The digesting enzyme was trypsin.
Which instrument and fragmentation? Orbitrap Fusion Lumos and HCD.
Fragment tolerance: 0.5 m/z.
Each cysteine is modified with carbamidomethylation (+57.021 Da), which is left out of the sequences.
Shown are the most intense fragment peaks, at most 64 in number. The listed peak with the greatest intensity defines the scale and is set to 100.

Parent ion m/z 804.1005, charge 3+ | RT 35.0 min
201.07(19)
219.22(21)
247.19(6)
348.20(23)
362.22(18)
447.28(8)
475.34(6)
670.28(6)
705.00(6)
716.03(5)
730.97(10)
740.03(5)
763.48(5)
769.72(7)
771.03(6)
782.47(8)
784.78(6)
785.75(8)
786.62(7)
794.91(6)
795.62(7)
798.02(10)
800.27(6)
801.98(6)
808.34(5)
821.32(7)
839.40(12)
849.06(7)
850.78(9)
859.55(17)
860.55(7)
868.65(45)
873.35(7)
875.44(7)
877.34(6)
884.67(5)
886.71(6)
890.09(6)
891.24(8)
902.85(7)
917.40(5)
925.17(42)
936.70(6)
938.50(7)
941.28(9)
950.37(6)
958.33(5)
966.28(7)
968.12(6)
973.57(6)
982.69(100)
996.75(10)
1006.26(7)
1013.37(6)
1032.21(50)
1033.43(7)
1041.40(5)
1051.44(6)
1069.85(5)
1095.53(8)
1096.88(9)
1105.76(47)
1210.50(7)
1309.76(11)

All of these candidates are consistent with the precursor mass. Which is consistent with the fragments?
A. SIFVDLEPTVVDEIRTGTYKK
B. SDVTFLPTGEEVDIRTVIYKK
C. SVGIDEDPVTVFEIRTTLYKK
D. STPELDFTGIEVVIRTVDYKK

Option: A; peptide: SIFVDLEPTVVDEIRTGTYKK. Match counts for b and y ions: 15 for A, 1 for B, 3 for C and 3 for D.

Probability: 99%
Peaks accounted for: b2 at 201.07 | b3 at 348.20 | b4 at 447.28 | y12^2 at 705.00 | p-H2O^3 at 798.02 | y15-H2O^2 at 859.55 | y15^2 at 868.65 | y16^2 at 925.17 | b17^2 at 936.70 | y17^2 at 982.69 | y18^2 at 1032.21 | y9 at 1095.53 | y19^2 at 1105.76 | y11 at 1309.76